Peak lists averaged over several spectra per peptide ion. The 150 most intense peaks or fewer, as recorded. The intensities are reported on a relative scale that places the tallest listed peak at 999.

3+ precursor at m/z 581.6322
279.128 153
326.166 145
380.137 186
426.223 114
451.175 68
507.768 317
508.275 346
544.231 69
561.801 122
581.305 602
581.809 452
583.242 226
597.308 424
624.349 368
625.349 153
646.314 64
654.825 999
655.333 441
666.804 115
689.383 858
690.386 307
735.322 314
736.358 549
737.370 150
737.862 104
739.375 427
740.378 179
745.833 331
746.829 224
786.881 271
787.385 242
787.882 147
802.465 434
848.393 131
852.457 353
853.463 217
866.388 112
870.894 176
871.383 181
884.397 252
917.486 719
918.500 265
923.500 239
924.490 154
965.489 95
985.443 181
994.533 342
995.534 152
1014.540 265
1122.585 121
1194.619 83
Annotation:
| m/z | ion |
|---|---|
| 624.349 | y(5) |
| 739.375 | y(6) +D |
| 852.457 | y(7) +L |
| 923.500 | y(8) +A |
| 994.533 | y(9) +A |
| 1122.585 | y(10) +Q |
| 561.801 | y(10)²⁺ |
| 654.825 | y(12)²⁺ +DA |
| 736.358 | y(13)²⁺ +Y |
| 786.881 | y(14)²⁺ +T |
| 646.314 | y(12)-NH3²⁺ |
| 380.137 | int(TYD) |
| 451.175 | int(TYDA) |
| 625.349 | y(5) M+1 |
| 655.333 | y(12)²⁺ M+1 |
| 740.378 | y(6) M+1 |
| 787.385 | y(14)²⁺ M+1 |
| 787.882 | y(14)²⁺ M+2 |
| 853.463 | y(7) M+1 |
| 924.490 | y(8) M+1 |
| 995.534 | y(9) M+1 |
Best candidate: GITYDAQAALDHLAQR
Certainty: 0.99
Mods: none | Elemental formula: C75H119N23O25 | Calculated mass: 1741.8747 Da | Intensity explained: 42% | Backbone bonds with an ion: 9 of 15 | Order not shown by the fragments: G1-I2, D5-A6, H12-R16

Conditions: The analysed material came from Zea mays. These are CID spectra.